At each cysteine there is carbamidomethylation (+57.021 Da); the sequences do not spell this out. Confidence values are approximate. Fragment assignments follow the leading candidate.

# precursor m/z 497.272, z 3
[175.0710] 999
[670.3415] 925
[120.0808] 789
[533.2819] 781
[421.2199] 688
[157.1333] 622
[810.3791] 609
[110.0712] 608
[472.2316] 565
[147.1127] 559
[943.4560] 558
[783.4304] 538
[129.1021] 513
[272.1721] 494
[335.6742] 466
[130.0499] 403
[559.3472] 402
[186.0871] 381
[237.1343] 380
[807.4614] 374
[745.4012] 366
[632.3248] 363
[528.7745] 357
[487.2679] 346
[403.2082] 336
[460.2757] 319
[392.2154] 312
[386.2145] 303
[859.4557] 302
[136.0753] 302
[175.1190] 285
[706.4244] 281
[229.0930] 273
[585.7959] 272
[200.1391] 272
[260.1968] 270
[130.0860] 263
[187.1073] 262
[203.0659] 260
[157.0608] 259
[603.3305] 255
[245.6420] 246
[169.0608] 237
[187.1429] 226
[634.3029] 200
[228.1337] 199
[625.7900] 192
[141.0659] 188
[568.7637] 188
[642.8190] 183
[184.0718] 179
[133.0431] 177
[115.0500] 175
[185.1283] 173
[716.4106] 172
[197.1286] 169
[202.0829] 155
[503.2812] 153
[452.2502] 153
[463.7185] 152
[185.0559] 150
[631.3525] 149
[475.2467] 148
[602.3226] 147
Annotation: y1+ +K 147.1127 | y4+ +EVQ 503.2812 | y5+ +E 632.3248 | y7+ +NL 859.4557 | b2+ +HV 237.1343 | b4+ +PS 421.2199 | b6+ +PL 631.3525 | b7+ +N 745.4012 | y1-H2O+ 129.1021 | y1-NH3+ 130.0860 | b4-H2O+ 403.2082 | imm. H 110.0712
Assignment: HVPSPLNLEEVQK, 99%
Mods: none
Elemental formula: C66H108N18O21
Theoretical neutral mass: 1488.7936 Da
Matched intensity: 21%
Bond coverage: 7 of 12
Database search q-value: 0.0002
Source protein: SH3-containing GRB2-like protein 3-interacting protein 1 (Sgip1, Q8VD37)
Position in protein: 368-380
Protein's organism: Mus musculus
Measured neutral mass: 1488.794 Da
Order not fixed by the main ion series: H1-V2, P3-S4, P5-L6, E10-Q12
Probable second peptide in the scan: DSNNLCLHFNPR (3+), giving y1+ 175.1190 | b2+ 203.0659 | y2+ 272.1721 | y3+ 386.2145 | y4+ 533.2819 | y5+ 670.3415 | y6+ 783.4304 | y7+ 943.4560

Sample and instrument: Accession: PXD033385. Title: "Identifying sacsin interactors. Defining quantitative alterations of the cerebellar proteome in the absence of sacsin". The study's record names Homo sapiens and Mus musculus. Experimental condition: strain: C57BL/6; material: cerebellum; genotype: wild type; extract: whole tissue lysate (8 M urea); method: Orbitrap Exploris 480. Proteins were cut into peptides with trypsin. Peptides were fragmented with HCD.